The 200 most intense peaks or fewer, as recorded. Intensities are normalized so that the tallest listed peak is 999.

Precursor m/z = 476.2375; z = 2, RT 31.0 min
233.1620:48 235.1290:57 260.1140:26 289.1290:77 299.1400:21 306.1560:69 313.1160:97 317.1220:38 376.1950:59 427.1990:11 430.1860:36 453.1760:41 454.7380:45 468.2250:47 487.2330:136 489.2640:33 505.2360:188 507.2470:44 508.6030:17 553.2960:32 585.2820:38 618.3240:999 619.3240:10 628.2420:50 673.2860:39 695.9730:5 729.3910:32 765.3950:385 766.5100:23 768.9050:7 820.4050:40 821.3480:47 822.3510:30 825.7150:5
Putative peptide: WFIENSR
Assignment confidence: high, 99%
Mods: none; Precursor error: -0.6 ppm; Explained intensity: 67%; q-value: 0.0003; Order taken from the database: N5-R7
Ion assignments:
- y5, 618.32
- y6, 765.40
- y4, 505.24
- y4-H2O, 487.23
- a2, 306.16
- y3, 376.20
- b5-NH3, 673.29
- y5+i, 619.32

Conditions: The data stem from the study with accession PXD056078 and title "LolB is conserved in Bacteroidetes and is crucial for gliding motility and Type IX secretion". Sample species: Flavobacterium johnsoniae. Proteolysis: trypsin. MS/MS acquired on timsTOF Pro.